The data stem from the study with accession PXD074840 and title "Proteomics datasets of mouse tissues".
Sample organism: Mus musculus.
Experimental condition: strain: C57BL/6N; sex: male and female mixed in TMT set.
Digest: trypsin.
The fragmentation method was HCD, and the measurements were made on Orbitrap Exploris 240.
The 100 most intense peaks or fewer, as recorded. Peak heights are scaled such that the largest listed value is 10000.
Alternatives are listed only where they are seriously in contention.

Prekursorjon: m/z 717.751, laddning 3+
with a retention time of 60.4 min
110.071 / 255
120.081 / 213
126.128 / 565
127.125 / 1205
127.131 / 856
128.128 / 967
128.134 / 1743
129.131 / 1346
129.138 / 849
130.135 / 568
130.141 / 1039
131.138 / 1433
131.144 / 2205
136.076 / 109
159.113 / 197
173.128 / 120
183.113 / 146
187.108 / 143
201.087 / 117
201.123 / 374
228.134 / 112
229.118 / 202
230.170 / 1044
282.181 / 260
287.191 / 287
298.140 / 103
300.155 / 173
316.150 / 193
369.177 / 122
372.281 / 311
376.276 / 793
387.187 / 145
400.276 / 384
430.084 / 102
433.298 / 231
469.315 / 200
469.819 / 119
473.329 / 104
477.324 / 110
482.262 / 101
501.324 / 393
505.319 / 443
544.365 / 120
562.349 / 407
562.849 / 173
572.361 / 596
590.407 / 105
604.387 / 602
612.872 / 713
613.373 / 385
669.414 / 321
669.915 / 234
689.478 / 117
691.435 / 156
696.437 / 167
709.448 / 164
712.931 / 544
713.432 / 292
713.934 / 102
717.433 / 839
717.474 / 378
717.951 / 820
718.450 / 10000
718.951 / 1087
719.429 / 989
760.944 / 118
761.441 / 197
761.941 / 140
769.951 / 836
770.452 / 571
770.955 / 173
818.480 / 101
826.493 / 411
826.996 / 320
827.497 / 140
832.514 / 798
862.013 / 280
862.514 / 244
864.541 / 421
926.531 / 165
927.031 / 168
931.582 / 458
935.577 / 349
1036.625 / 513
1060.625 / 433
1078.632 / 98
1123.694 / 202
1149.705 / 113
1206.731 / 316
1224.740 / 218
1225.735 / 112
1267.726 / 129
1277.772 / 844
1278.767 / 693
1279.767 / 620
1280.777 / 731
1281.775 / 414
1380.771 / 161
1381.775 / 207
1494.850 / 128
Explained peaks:
m/z 120.081: imm(F)
m/z 126.128: reporter
m/z 127.125: reporter
m/z 127.131: reporter
m/z 128.128: reporter
m/z 128.134: reporter
m/z 129.131: reporter
m/z 129.138: reporter
m/z 130.135: reporter
m/z 130.141: reporter
m/z 131.138: reporter
m/z 131.144: reporter
m/z 173.128: a2
m/z 183.113: b2-18
m/z 201.123: b2
m/z 230.170: intact tag
m/z 282.181: b3-18
m/z 298.140: SVE-18 internal
m/z 300.155: VEA internal
m/z 316.150: SVE internal
m/z 376.276: y1
m/z 387.187: SVEA internal
m/z 433.298: y2
m/z 469.315: y4(2+)
m/z 469.819: y4(2+) isotope
m/z 482.262: b5-18
m/z 562.349: y6(2+)
m/z 562.849: y6(2+) isotope
m/z 612.872: y7(2+)
m/z 613.373: y7(2+) isotope
m/z 669.414: y8(2+)
m/z 669.915: y8(2+) isotope
m/z 712.931: y9(2+)
m/z 713.432: y9(2+) isotope
m/z 713.934: y9(2+) 2nd isotope
m/z 760.944: y10-18(2+)
m/z 761.441: y10-17(2+)
m/z 761.941: y10-17(2+) isotope
m/z 769.951: y10(2+)
m/z 770.452: y10(2+) isotope
m/z 770.955: y10(2+) 2nd isotope
m/z 826.493: y11(2+)
m/z 826.996: y11(2+) isotope
m/z 827.497: y11(2+) 2nd isotope
m/z 862.013: y12(2+)
m/z 862.514: y12(2+) isotope
m/z 926.531: y13(2+)
m/z 927.031: y13(2+) isotope
m/z 1123.694: y6
m/z 1206.731: y7-18
m/z 1224.740: y7
m/z 1225.735: y7 isotope
Top candidate: LSVEALNSLTGEFK[+229.1629]GK[+229.1629]
P(correct): 99%
Modifications: a TMT 6/10/11-plex tag on K14 and a TMT 6/10/11-plex tag on K16 | Formula: C91[13C]8H165N21[15N]2O29 | Calculated mass: 2150.2353 Da | Matched intensity: 48% | Cleavages seen: 12 of 15 | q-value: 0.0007 | Observed mass: 2150.231 Da | Order not fixed by the main ion series: L1-S2, G11-E12, F13-K14